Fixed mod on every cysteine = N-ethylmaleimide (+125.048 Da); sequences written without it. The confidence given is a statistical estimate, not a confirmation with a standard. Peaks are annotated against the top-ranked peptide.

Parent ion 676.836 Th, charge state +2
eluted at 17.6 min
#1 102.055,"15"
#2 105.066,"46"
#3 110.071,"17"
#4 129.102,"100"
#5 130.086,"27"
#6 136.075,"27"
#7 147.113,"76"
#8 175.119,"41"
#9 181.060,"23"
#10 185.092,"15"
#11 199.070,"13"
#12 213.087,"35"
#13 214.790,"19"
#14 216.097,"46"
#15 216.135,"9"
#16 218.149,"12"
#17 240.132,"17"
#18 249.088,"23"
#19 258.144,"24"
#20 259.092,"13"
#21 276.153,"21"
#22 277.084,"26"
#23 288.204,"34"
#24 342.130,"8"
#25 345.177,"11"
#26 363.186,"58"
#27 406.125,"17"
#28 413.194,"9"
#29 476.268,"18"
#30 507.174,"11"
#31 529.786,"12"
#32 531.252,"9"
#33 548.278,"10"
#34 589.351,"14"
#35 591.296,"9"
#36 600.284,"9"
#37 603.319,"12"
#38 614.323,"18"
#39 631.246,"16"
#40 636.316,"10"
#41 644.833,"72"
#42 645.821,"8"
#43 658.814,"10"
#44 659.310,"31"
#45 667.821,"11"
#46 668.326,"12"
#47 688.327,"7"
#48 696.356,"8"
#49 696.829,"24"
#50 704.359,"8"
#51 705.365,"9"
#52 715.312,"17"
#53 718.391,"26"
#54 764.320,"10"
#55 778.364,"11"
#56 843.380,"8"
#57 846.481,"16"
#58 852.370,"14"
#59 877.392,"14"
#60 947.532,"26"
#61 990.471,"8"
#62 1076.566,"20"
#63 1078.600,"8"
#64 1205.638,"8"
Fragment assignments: 147.113 [y1+ +K] | 276.153 [y2+ +E] | 363.186 [y3+ +S] | 476.268 [y4+ +I] | 589.351 [y5+ +L] | 718.391 [y6+ +E] | 846.481 [y7+ +K] | 947.532 [y8+ +T] | 1076.566 [y9+ +E] | 1205.638 [y10+ +E] | 603.319 [y10++] | 277.084 [b2+ +M[+15.9949]E] | 406.125 [b3+ +E] | 507.174 [b4+ +T] | 764.320 [b6+ +KE] | 877.392 [b7+ +L] | 990.471 [b8+ +I] | 129.102 [y1-H2O+] | 130.086 [y1-NH3+] | 258.144 [y2-H2O+] | 345.177 [y3-H2O+] | 529.786 [y9-H2O++] | 213.087 [b2-CH4SO+] | 342.130 [b3-CH4SO+] | 249.088 [a2+] | 644.833 [p-CH4SO++] | 667.821 [p-H2O++] | 668.326 [p-NH3++] | 102.055 [immonium E]
ID: M[+15.9949]EETKELISEK
Reliability: very high, 99%
Other contenders: -
Theoretical neutral mass: 1351.6541 Da; Bonds covered: 10 of 10; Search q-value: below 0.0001; Protein match: Protein FAM210A (Fam210a, Q5XIJ4); Residues: 237-247; Observed mass: 1351.657 Da; Stretches of unproven order: none

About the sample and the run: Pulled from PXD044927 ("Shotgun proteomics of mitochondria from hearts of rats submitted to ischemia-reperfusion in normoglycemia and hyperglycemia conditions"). Sample origin: Rattus norvegicus. Sample details: material: cardiac mitochondria; treatment: ex vivo ischemia-reperfusion; medium: hyperglycemic Krebs-Henseleit buffer. The protease here was trypsin. The instrument was Q Exactive HF.